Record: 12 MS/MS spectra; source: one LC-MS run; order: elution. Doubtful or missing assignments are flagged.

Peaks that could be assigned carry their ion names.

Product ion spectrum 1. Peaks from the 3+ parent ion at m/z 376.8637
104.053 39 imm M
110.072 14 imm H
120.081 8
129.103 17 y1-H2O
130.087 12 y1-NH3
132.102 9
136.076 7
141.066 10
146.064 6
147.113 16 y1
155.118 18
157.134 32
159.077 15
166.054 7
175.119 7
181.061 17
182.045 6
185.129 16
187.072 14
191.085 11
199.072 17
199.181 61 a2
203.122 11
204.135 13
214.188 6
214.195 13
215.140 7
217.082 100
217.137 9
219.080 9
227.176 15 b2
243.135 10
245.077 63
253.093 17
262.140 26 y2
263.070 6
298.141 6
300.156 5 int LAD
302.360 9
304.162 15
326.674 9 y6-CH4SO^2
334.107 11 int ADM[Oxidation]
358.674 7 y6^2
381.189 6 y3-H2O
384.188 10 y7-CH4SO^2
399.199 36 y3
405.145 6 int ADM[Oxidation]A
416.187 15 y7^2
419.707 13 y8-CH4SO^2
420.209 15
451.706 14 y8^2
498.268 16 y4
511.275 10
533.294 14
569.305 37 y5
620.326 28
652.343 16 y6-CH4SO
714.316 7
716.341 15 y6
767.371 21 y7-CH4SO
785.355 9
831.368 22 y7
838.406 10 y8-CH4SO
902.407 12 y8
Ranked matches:
#1 ILADM[Oxidation]AVHDK | 99%
Mods: oxidation on M5; Backbone bonds with an ion: 8 of 9; Taxon: Legionella pneumophila; Neutral mass: 1127.569 Da

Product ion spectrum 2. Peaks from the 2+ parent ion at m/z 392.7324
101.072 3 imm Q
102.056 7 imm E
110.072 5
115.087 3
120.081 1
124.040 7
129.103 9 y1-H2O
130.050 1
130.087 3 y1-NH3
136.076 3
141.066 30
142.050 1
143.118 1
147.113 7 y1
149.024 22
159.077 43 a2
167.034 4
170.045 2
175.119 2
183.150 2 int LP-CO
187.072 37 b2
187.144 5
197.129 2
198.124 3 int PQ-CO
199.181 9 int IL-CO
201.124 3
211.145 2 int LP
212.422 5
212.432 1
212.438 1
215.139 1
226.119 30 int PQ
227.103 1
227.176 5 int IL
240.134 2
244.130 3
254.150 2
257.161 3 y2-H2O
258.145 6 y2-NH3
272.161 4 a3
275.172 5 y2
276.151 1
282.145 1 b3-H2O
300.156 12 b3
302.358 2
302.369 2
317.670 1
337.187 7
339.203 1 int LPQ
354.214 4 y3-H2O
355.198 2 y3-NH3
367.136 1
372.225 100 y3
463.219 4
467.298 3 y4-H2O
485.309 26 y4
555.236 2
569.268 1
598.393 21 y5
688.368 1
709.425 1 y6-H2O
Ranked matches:
#1 GEILPQK | 99%
Mods: none; Backbone bonds with an ion: 5 of 6; Taxon: Legionella pneumophila; Neutral mass: 783.450 Da

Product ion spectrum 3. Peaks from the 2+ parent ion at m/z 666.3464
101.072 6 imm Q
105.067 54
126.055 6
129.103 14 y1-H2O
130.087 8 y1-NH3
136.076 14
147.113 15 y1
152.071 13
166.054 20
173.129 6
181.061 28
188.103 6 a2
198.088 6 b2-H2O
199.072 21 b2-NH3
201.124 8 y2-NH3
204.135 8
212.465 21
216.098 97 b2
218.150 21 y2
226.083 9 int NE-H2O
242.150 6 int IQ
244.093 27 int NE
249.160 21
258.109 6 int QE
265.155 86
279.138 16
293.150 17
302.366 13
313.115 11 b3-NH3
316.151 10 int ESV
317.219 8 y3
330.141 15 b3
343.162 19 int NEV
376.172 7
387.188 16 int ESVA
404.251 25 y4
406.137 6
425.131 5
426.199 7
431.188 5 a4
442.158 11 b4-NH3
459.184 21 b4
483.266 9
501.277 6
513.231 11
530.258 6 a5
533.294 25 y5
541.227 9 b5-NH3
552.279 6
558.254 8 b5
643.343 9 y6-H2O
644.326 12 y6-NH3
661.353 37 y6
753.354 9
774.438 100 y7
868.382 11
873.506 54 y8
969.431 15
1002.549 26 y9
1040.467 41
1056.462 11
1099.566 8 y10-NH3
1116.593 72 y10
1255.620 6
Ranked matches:
#1 SQNEVIQESVAK | 99%
Mods: none; Backbone bonds with an ion: 10 of 11; Neutral mass: 1330.678 Da

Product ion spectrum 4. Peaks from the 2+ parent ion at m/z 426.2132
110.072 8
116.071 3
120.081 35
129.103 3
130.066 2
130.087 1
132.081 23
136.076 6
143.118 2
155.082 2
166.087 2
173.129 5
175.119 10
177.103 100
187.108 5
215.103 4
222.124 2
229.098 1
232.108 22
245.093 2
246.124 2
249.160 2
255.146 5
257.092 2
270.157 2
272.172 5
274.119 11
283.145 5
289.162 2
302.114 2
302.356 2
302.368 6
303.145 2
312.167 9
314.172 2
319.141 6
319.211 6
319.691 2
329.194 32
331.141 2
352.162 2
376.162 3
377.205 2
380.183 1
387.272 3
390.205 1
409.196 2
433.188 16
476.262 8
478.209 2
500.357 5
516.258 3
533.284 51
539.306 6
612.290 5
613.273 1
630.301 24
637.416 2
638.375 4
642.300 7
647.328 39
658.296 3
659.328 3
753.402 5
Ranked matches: no confident match
Neutral mass: 850.412 Da

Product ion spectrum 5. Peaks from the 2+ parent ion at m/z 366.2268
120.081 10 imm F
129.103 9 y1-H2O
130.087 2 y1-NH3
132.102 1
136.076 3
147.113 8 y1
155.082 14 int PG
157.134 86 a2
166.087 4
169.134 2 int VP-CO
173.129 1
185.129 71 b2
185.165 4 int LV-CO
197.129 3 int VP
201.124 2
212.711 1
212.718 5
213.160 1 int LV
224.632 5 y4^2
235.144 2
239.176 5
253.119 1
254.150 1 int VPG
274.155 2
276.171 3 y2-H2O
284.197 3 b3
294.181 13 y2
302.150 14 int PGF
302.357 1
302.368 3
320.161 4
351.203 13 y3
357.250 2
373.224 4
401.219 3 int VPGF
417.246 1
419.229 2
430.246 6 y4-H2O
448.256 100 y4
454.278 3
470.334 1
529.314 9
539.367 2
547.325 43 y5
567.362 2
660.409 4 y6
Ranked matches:
#1 ALVPGFK | 99%
Mods: none; Backbone bonds with an ion: 6 of 6; Neutral mass: 730.439 Da

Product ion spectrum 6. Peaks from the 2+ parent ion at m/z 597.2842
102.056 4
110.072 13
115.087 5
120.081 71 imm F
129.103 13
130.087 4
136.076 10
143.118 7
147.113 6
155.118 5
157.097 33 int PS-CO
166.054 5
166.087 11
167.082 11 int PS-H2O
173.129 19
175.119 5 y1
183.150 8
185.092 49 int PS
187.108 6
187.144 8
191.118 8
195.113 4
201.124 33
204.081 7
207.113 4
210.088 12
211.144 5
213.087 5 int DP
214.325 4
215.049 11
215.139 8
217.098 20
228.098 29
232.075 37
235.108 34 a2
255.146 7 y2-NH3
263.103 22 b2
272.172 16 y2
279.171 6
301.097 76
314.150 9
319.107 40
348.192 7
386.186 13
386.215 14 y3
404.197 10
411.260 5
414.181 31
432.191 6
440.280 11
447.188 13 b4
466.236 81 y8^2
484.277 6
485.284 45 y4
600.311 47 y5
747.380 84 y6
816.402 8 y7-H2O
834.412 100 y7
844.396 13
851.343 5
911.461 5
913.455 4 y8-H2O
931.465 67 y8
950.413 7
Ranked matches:
#1 FDPSFDVNPR | 99%
Mods: none; Backbone bonds with an ion: 8 of 9; Neutral mass: 1192.554 Da

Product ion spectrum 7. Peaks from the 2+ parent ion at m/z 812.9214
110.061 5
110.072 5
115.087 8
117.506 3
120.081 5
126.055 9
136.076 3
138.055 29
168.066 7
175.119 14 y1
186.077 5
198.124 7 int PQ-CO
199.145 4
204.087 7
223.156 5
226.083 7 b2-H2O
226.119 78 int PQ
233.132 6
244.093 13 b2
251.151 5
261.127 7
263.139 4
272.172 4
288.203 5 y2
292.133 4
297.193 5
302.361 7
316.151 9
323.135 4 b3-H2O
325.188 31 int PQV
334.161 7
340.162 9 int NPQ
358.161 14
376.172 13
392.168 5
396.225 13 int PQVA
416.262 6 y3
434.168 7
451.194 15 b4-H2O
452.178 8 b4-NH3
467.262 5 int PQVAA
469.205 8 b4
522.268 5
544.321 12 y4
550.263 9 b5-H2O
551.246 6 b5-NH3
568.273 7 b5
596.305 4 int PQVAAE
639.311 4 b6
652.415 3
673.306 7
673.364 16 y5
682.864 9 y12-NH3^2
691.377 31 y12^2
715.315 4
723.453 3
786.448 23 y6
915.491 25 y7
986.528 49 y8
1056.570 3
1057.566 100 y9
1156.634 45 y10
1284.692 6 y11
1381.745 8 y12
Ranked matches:
#1 ENPQVAAELEQQIR | 99%
Mods: none; Backbone bonds with an ion: 12 of 13; Taxon: Legionella pneumophila; Neutral mass: 1623.828 Da

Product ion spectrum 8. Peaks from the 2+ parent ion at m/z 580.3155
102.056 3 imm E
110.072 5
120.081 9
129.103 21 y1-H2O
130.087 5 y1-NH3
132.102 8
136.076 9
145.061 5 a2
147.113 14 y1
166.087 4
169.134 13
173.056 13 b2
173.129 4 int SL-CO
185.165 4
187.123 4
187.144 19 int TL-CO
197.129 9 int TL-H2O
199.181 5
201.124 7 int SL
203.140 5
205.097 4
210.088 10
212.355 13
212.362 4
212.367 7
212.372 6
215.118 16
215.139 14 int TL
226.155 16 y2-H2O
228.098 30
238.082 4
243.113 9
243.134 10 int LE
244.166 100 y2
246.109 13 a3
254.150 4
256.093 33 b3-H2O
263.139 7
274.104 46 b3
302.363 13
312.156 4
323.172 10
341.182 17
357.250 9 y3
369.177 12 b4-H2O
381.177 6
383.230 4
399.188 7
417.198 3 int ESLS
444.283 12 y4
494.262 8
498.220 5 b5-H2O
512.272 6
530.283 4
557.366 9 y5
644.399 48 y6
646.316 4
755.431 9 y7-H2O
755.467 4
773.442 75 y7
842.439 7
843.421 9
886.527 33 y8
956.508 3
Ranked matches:
#1 DGTLESLSLPK | 99%
Mods: none; Backbone bonds with an ion: 9 of 10; Neutral mass: 1158.616 Da

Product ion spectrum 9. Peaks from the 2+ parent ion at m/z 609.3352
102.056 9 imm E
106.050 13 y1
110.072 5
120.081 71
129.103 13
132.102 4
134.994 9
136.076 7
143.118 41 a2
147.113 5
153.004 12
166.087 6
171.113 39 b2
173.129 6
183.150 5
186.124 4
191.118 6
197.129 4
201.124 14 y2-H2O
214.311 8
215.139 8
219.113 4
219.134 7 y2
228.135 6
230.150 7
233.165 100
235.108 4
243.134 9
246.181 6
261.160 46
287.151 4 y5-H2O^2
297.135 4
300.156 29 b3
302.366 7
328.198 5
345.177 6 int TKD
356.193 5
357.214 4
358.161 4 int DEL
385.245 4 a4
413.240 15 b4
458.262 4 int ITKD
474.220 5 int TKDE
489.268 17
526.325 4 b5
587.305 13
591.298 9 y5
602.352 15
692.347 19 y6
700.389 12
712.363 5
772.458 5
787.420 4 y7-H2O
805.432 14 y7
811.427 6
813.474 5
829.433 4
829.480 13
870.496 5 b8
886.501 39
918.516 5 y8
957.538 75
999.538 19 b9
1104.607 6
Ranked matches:
#1 GLELITKDELS | 99%
Mods: none; Backbone bonds with an ion: 8 of 10; Neutral mass: 1216.656 Da
Further peaks fit a co-eluting peptide: LFAGGGIINEVK (2+), giving y1 147.113, y2 246.181, b2 261.160, y4 489.268, y5 602.352, y7 772.458, y8 829.480, y9 886.501, y10 957.538, y11 1104.607

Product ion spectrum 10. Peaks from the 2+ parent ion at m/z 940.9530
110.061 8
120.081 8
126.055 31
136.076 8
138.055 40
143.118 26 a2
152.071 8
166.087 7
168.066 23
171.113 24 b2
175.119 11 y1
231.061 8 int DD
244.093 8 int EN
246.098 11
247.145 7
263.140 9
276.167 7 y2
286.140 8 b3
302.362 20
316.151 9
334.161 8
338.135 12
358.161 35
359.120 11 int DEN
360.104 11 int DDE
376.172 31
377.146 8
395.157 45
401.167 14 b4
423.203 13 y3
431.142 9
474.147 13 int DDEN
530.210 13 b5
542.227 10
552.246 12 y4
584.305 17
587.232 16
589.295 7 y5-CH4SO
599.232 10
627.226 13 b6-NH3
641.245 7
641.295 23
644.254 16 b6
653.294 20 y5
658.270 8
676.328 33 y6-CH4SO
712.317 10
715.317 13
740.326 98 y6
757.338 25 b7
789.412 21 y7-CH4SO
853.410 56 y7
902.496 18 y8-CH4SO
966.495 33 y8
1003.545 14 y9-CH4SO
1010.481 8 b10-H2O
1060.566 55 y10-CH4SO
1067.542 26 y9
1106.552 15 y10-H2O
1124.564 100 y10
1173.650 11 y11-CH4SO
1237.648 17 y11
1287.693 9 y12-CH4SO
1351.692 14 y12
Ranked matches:
#1 AVDDENLGTLISTEM[Oxidation]TR | 99%
Mods: oxidation on M15; Backbone bonds with an ion: 15 of 16; Neutral mass: 1879.891 Da

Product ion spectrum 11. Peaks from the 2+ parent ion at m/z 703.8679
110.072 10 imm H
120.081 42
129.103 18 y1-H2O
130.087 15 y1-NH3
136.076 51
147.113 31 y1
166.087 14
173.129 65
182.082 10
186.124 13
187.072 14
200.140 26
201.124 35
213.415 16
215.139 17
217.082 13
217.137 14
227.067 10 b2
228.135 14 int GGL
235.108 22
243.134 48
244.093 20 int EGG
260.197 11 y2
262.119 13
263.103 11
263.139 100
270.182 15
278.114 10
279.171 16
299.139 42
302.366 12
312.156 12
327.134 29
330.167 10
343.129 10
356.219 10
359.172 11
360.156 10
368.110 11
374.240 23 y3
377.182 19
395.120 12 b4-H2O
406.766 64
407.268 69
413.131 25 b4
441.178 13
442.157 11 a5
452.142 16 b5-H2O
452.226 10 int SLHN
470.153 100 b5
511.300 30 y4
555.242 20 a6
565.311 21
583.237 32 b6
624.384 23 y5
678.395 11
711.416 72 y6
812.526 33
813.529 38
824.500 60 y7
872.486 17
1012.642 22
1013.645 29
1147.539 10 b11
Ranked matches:
#1 [Gln->pyro-Glu]-QDEGGLLSLHNIK | 99%
Mods: cyclisation to pyroglutamate on the N-terminus; Backbone bonds with an ion: 10 of 12; Neutral mass: 1405.721 Da

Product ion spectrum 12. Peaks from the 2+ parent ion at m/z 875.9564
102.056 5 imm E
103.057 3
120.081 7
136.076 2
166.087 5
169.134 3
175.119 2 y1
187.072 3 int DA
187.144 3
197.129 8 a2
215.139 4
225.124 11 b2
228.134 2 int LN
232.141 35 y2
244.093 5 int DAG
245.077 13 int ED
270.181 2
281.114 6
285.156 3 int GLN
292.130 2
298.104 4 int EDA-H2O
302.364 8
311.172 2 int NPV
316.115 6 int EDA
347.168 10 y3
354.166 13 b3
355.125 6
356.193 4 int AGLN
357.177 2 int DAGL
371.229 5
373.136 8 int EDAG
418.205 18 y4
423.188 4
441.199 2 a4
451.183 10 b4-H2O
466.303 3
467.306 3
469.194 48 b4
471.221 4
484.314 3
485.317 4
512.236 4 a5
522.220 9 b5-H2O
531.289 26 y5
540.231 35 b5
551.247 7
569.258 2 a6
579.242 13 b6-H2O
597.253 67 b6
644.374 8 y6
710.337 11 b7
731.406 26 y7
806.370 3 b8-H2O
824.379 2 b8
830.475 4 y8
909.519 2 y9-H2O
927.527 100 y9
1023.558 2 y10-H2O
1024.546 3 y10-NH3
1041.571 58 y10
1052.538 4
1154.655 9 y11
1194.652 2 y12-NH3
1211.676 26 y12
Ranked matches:
#1 [Gln->pyro-Glu]-QLEDAGLNPVSIIADGR | 99%
Mods: cyclisation to pyroglutamate on the N-terminus; Backbone bonds with an ion: 15 of 16; Neutral mass: 1749.898 Da

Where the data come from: Organism: Legionella pneumophila. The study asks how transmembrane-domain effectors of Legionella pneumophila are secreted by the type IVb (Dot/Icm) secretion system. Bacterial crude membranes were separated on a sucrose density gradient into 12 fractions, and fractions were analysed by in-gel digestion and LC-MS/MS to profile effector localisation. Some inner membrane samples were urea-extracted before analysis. For digestion, trypsin was used. Instrument used: Q Exactive. Fragmentation used: HCD.